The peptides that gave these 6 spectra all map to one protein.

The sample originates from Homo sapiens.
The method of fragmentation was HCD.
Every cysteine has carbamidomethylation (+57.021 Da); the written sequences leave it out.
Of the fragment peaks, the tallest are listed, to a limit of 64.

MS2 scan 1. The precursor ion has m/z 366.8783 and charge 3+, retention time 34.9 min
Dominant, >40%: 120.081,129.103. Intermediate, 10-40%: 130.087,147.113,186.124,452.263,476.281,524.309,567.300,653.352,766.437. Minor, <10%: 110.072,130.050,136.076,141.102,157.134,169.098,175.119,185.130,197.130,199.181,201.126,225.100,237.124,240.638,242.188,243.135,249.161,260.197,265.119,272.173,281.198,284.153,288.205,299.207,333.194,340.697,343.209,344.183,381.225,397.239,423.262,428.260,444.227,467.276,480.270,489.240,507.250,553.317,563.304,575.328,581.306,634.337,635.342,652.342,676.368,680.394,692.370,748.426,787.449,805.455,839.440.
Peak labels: 120.081 imm F, 129.103 y1-H2O, 130.087 y1-NH3, 136.076 imm Y, 147.113 y1, 186.124 internal-GK, 237.124 internal-TY-CO, 242.188 y2-H2O, 243.135 internal-LE, 260.197 y2, 265.119 internal-TY, 299.207 internal-GKL, 333.194 b3, 344.183 internal-LET, 423.262 y3, 467.276 y8-H2O²⁺, 476.281 y8²⁺, 507.250 internal-LETY, 524.309 y4, 635.342 y5-H2O, 653.352 y5, 676.368 b6, 748.426 y6-H2O, 766.437 y6, 839.440 b7
Candidates:
- FGKLETYIK	confident

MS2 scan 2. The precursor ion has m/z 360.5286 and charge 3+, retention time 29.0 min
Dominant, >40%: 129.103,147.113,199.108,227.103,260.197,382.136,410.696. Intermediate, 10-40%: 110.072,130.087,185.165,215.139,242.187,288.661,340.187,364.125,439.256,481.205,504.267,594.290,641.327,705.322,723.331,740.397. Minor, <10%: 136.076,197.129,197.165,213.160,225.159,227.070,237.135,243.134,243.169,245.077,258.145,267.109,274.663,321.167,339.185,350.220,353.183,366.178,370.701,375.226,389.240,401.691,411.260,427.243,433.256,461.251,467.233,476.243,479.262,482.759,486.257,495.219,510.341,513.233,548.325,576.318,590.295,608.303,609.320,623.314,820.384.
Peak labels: 110.072 imm H, 129.103 y1-H2O, 130.087 y1-NH3, 147.113 y1, 185.165 internal-IV-CO, 199.108 a2, 213.160 internal-IV, 215.139 internal-EI-CO, 227.103 b2, 237.135 internal-VH, 242.187 y2-H2O, 243.134 internal-EI, 243.169 y2-NH3, 245.077 internal-ED, 260.197 y2, 267.109 internal-HE, 288.661 b5²⁺, 321.167 y5²⁺, 340.187 b3, 350.220 internal-IVH, 353.183 b6²⁺, 364.125 internal-HED-H2O, 366.178 internal-VHE, 370.701 y6²⁺, 375.226 y3, 382.136 internal-HED, 401.691 b7-H2O²⁺, 410.696 b7²⁺, 411.260 a4, 427.243 y7²⁺, 439.256 b4, 479.262 internal-EIVH, 481.205 internal-VHED, 482.759 y8-H2O²⁺, 486.257 y4-H2O, 495.219 internal-HEDL, 504.267 y4, 576.318 b5, 623.314 y5-H2O, 641.327 y5, 740.397 y6, 820.384 b7
Candidates:
- PEIVHEDLK	confident

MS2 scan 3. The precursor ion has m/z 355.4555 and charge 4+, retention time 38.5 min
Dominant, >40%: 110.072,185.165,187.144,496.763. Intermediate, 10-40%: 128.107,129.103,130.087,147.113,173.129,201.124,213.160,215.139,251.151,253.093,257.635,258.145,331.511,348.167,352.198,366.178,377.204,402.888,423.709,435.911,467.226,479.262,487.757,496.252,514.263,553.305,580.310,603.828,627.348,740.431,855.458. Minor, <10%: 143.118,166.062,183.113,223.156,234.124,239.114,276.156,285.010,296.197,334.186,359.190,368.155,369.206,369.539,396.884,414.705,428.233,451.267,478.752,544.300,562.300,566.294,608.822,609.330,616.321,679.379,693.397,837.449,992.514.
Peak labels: 110.072 imm H, 129.103 y1-H2O, 130.087 y1-NH3, 147.113 y1, 173.129 internal-VT-CO, 183.113 internal-VT-H2O, 185.165 a2, 187.144 internal-TL-CO, 201.124 internal-VT, 213.160 b2, 215.139 internal-TL, 223.156 internal-LH-CO, 239.114 internal-HT, 251.151 internal-LH, 253.093 internal-HD, 257.635 y4²⁺, 258.145 y2-H2O, 276.156 y2, 296.197 b3-H2O, 331.511 y8³⁺, 334.186 internal-TLH-H2O, 352.198 internal-TLH, 359.190 y3-H2O, 366.178 internal-LHD, 368.155 internal-HTE, 369.206 y9³⁺, 369.539 y9³⁺ 13C, 377.204 y3, 402.888 y10³⁺, 428.233 y7²⁺, 435.911 y11³⁺, 451.267 internal-VTLH, 467.226 internal-TLHD, 479.262 internal-LHDI, 487.757 y8-H2O²⁺, 496.252 y4-H2O, 496.763 y8²⁺, 514.263 y4, 544.300 y9-H2O²⁺, 553.305 y9²⁺, 603.828 y10²⁺, 627.348 y5, 679.379 b6, 740.431 y6, 837.449 y7-H2O, 855.458 y7, 992.514 y8
Candidates:
- IVTLHDIIHTEK	confident

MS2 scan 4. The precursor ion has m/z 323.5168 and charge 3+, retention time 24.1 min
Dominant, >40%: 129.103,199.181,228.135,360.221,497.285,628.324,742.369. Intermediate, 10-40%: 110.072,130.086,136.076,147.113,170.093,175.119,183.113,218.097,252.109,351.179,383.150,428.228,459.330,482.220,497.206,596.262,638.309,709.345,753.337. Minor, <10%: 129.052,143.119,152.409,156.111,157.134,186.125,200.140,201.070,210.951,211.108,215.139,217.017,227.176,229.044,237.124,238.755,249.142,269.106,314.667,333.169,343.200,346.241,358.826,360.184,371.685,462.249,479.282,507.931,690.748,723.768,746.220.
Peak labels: 110.072 imm H, 129.103 y1-H2O, 130.086 y1-NH3, 147.113 y1, 199.181 a2, 200.140 internal-IN-CO, 227.176 b2, 228.135 internal-IN, 249.142 y4²⁺, 252.109 internal-HN, 269.106 internal-MH, 314.667 y5²⁺, 343.200 y3-NH3, 351.179 internal-HNV, 360.221 y3, 371.685 y6²⁺, 383.150 internal-NMH, 428.228 y7²⁺, 482.220 internal-MHNV, 497.285 y4, 628.324 y5, 742.369 y6
Candidates:
- IINMHNVK	confident

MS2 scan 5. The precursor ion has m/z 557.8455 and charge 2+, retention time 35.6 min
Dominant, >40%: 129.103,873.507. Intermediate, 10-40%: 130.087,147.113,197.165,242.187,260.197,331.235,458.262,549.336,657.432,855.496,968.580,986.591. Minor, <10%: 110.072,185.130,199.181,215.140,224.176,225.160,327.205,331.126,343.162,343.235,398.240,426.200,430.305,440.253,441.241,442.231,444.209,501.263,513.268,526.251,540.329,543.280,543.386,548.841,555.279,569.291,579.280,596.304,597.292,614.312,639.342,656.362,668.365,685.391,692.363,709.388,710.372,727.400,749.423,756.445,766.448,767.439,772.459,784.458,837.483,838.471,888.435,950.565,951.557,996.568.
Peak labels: 129.103 y1-H2O, 130.087 y1-NH3, 147.113 y1, 185.130 internal-AL, 215.140 internal-LT, 224.176 b2-H2O, 225.160 b2-NH3, 242.187 b2, 260.197 y2, 327.205 internal-NLV, 331.126 internal-TDN, 331.235 y3, 343.162 internal-DNL, 343.235 b3, 398.240 internal-NLVA, 430.305 y4, 440.253 b4-H2O, 442.231 internal-DNLV, 444.209 internal-LTDN, 458.262 b4, 543.386 y5, 548.841 p-H2O²⁺, 549.336 p-NH3²⁺, 555.279 b5-NH3, 657.432 y6, 668.365 b6-NH3, 685.391 b6, 766.448 b7-H2O, 767.439 b7-NH3, 772.459 y7, 784.458 b7, 837.483 b8-H2O, 838.471 b8-NH3, 855.496 b8, 873.507 y8, 950.565 b9-H2O, 951.557 b9-NH3, 968.580 b9, 986.591 y9
Candidates:
- KLTDNLVALK	confident

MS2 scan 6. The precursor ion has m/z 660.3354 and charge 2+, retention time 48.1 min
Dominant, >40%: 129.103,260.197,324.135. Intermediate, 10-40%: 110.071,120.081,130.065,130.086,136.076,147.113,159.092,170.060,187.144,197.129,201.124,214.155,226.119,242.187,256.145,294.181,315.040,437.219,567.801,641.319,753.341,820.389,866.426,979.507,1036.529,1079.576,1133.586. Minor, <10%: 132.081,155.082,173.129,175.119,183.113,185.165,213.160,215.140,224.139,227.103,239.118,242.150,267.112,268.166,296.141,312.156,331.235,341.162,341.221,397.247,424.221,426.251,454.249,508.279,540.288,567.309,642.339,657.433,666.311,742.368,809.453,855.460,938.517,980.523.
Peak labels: 120.081 imm F, 129.103 y1-H2O, 130.086 y1-NH3, 147.113 y1, 159.092 imm W, 256.145 a2, 268.166 internal-PGI, 294.181 y2, 341.162 b3, 426.251 a4, 454.249 b4, 666.311 y5, 753.341 y6, 866.426 y7, 979.507 y8, 1036.529 y9, 1133.586 y10
Candidates:
- WPGILSNEEFK	confident

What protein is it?
Cyclin-dependent kinase 16 (CDK16, Q00536).

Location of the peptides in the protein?
PEIVHEDLK (67-75), FGKLETYIK (159-167), KLTDNLVALK (185-194), IVTLHDIIHTEK (223-234), IINMHNVK (257-264), WPGILSNEEFK (386-396).

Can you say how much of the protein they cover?
covered=59; length=496 residues; coverage=12%